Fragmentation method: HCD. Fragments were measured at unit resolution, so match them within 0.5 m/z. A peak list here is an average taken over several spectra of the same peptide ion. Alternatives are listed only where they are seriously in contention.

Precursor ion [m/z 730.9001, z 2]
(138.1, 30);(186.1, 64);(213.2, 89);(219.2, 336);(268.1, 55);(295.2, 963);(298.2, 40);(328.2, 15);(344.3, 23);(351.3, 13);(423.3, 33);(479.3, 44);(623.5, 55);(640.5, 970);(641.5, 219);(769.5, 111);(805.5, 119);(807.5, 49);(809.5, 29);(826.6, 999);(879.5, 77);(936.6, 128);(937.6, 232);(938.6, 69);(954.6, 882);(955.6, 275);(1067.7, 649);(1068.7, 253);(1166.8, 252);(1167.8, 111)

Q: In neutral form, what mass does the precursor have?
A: 1459.786 Da; that is (m/z − 1.00728) times 2.

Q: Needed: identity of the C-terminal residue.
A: That is arginine (R).

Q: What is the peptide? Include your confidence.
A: YMVIQGEPGVVIR
Confidence: almost certain, 99%
Other possibilities: none in contention

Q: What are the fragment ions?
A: 826.6 -> y8 | 640.5 -> y6 | 295.2 -> b2 | 954.6 -> y9 | 1067.7 -> y10 | 955.6 -> y9 isotope | 1068.7 -> y10 isotope | 1166.8 -> y11 | 937.6 -> y9-NH3 | 641.5 -> y6 isotope | 936.6 -> y9-H2O | 1167.8 -> y11 isotope | 769.5 -> y7 | 938.6 -> y9-NH3 isotope | 623.5 -> y6-NH3 | 479.3 -> a4 | 809.5 -> y8-NH3

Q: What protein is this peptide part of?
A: Profilin-4 (PRO4, O22655), residues 72 to 84 (other genes whose proteins hold it: 1).

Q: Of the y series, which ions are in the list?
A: y6, y7, y8, y9, y10 and y11.

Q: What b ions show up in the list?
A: b2.

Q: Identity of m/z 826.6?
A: At m/z 826.6 the ion is y8, which denotes the last 8 residues (GEPGVVIR), charge 1+.